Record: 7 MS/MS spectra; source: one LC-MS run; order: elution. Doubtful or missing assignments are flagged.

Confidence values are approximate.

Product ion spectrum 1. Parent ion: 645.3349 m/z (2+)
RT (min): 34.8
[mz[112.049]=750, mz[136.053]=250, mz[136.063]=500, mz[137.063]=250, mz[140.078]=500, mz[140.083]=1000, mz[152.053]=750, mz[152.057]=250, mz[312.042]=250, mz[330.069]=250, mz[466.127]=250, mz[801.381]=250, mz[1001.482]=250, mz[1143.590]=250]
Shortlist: none found

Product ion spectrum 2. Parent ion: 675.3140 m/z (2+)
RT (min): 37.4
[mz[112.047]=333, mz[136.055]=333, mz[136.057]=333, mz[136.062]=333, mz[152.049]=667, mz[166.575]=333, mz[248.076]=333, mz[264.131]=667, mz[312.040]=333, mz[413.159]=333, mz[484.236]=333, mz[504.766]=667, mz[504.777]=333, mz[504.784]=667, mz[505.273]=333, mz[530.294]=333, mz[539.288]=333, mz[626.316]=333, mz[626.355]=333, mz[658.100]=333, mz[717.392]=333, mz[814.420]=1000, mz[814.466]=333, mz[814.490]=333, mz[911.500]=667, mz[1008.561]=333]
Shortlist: {"SSS[+79.9663]PPPEDAVKR": "50%", "S[+79.9663]SSPPPEDAVKR": "10%", "something unlisted": "40%"}
Explained peaks (first sequence): {"504.777": "y9^2", "505.273": "y9^2 isotope", "539.288": "y10-98^2", "626.316": "p-98^2", "717.392": "y6", "911.500": "y8", "1008.561": "y9"}

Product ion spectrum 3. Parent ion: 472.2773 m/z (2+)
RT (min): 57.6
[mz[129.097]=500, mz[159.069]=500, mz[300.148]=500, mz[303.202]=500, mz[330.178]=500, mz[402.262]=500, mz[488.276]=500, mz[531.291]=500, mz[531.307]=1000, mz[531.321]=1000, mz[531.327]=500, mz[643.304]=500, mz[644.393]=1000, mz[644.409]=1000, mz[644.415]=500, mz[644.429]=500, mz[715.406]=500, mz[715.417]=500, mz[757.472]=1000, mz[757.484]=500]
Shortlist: {"GEIIIDGVK": "90%"}
Explained peaks: {"303.202": "y3", "531.307": "y5", "644.393": "y6", "757.484": "y7"}

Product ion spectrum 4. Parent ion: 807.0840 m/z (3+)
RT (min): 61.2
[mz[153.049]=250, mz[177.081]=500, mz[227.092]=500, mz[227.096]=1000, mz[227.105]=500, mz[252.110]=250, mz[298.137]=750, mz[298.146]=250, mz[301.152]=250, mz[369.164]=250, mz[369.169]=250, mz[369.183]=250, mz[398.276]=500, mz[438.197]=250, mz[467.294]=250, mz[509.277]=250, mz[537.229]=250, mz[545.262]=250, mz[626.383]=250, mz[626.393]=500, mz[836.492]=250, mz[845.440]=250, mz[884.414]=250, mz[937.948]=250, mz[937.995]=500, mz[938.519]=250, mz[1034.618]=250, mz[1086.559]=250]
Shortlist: {"GKLVDLPKSTATSGVAT[+79.9663]PAPEAASA": "50%", "something unlisted": "50%"}
Explained peaks: {"301.152": "y4-18", "369.183": "internal-APEA", "398.276": "b4", "545.262": "y6", "626.383": "b6", "845.440": "b17-17^2", "937.995": "b19^2", "1086.559": "b22^2"}

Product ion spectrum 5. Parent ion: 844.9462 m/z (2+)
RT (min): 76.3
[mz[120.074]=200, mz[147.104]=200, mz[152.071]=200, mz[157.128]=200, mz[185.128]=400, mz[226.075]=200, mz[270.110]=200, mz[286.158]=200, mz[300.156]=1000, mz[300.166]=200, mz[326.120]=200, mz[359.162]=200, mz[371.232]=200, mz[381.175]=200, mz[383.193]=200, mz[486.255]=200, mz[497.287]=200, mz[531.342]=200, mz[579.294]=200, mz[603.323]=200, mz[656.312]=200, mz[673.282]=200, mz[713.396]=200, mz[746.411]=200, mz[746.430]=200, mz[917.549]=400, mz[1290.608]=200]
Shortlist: {"ALDVSDTAAVQSWVVK": "65%", "something unlisted": "35%"}
Explained peaks: {"185.128": "b2", "300.156": "b3", "486.255": "b5", "746.411": "y6"}

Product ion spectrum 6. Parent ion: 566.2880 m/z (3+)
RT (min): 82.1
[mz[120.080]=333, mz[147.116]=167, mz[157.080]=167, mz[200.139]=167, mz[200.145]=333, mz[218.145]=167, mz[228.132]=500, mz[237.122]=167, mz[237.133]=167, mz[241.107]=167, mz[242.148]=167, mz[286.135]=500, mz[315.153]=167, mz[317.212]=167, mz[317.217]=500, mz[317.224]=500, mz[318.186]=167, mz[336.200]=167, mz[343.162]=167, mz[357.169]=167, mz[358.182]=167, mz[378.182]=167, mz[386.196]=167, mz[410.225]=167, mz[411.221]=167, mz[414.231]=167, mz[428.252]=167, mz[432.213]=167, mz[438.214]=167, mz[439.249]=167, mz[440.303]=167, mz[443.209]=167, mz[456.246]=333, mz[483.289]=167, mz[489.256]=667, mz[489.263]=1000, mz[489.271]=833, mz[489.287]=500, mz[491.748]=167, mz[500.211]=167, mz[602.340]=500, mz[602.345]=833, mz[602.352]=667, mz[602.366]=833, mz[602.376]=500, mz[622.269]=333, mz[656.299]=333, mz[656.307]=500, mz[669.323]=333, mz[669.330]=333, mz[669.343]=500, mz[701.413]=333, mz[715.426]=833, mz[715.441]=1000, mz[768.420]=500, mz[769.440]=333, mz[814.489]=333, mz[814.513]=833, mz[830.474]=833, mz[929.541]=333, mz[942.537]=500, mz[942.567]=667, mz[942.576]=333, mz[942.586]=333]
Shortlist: unknown

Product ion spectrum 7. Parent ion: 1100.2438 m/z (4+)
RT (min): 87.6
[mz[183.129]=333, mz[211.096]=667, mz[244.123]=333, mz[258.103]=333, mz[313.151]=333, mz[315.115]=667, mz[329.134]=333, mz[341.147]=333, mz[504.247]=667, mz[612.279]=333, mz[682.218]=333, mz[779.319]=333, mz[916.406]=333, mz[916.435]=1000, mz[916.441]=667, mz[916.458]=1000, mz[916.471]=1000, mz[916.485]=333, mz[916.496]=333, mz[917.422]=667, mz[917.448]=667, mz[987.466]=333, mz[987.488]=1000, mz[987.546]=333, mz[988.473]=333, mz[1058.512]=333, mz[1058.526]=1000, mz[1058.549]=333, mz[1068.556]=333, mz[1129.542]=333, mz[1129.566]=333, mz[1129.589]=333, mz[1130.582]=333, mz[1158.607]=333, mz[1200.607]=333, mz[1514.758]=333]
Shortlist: unidentified

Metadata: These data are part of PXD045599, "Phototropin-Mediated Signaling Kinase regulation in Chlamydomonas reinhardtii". Taxonomy: Chlamydomonas reinhardtii. Protein cleavage by trypsin. Tandem mass spectra were obtained on TripleTOF 5600.